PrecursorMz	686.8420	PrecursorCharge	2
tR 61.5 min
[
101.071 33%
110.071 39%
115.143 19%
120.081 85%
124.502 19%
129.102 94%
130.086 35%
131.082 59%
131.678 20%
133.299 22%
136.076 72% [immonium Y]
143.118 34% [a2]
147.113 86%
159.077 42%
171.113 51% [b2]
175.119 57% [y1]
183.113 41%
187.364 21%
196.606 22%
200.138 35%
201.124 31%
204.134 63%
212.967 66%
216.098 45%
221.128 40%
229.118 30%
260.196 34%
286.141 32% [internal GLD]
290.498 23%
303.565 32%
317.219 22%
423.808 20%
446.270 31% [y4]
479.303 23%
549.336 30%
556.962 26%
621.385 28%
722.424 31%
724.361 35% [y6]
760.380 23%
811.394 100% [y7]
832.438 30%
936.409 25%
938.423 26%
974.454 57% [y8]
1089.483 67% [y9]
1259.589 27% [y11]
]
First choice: LGLDYSYDLASR (prob. 99%)
Formula: C61H93N15O21
Monoisotopic mass: 1371.6670 Da
Mass error: +1.7 ppm
Bond coverage: 8 of 11
Protein match: Phospholipase B-like 1 (PLBD1, Q9GL30)
Residues: 419-430
Organism: Bos taurus
Observed mass: 1371.669 Da
Stretches of unproven order: Y7-D8, L9-S11

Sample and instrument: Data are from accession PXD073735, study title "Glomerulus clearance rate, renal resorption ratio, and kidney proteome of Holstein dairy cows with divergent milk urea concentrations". Sample organism: Bos taurus. The peptides come from proteins digested with trypsin. Which instrument? Q Exactive HF.